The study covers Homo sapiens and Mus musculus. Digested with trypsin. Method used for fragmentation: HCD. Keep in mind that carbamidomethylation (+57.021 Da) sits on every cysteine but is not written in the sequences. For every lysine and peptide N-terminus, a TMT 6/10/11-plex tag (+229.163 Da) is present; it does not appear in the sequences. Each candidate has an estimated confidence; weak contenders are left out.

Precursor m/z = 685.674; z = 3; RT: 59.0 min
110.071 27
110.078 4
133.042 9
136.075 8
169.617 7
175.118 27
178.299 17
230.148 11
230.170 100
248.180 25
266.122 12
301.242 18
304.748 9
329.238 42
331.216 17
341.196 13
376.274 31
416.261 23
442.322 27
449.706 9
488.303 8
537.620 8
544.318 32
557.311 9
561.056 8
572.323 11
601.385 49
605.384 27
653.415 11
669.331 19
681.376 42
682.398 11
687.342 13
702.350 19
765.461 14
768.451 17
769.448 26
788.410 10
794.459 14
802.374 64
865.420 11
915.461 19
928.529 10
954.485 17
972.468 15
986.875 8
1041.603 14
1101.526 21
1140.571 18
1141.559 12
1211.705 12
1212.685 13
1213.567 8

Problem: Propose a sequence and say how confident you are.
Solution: LNDDDLGECLHQIQR (0.99)

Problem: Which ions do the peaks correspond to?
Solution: 175.118 y(1) +R, 416.261 y(3) +IQ, 544.318 y(4) +Q, 681.376 y(5) +H, 341.196 y(5)^2, 794.459 y(6) +L, 954.485 y(7) +C, 572.323 b(3) +LND, 687.342 b(4) +D, 802.374 b(5) +D, 915.461 b(6) +L, 972.468 b(7) +G, 1101.526 b(8) +E, 669.331 b(4)-18, 110.071 imm. H, 133.042 imm. C(cam), 230.170 intact tag

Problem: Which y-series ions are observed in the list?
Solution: y1, y3, y4, y5, y6 and y7.

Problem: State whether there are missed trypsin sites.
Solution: No.